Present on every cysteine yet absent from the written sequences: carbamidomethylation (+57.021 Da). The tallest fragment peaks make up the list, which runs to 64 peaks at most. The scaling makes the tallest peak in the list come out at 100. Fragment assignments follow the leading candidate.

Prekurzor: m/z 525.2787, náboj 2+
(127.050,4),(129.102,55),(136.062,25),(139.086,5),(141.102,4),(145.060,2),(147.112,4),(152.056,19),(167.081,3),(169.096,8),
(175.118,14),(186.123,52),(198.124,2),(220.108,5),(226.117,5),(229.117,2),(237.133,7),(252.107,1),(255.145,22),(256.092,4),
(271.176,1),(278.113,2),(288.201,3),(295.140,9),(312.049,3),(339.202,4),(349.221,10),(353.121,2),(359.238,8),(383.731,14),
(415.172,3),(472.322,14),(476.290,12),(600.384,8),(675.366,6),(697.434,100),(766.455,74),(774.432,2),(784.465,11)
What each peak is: b2-NH3 = 169.096, y1 = 175.118, b2 = 186.123, internal PQ-CO = 198.124, internal PQ = 226.117, b3-H3PO4 = 255.145, y2-NH3 = 271.176, y2 = 288.201, internal PQL = 339.202, y6++ = 349.221, b3 = 353.121, y3 = 359.238, y7-H3PO4++ = 383.731, y4 = 472.322, precursor-H3PO4++ = 476.290, y5 = 600.384, y6 = 697.434, y7-H3PO4 = 766.455
Match: GKS(+79.97)PQLALR [high, 99%]
Elemental formula: C42H77N14O15P
Monoisotopic mass: 1048.5430 Da
Precursor mass error: -0.2 ppm
Intensity explained: 67%
Bond coverage: 7 of 8
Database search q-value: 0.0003
Source protein: UBX domain-containing protein 6 (Ubxn6, Q99PL6)
Position in protein: 34-42
Precursor neutral mass: 1048.543 Da

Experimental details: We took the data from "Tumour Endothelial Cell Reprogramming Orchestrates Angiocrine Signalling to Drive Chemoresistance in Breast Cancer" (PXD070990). The sample comes from Mus musculus. Experimental condition: strain: MMTV-PyMT tumour-derived cancer cells; material: cultured tumour epithelial cells; time: 2 days; extract: phosphopeptides (TiO2 enrichment). Enzymatic digestion was performed using trypsin. Instrument of acquisition: Q Exactive.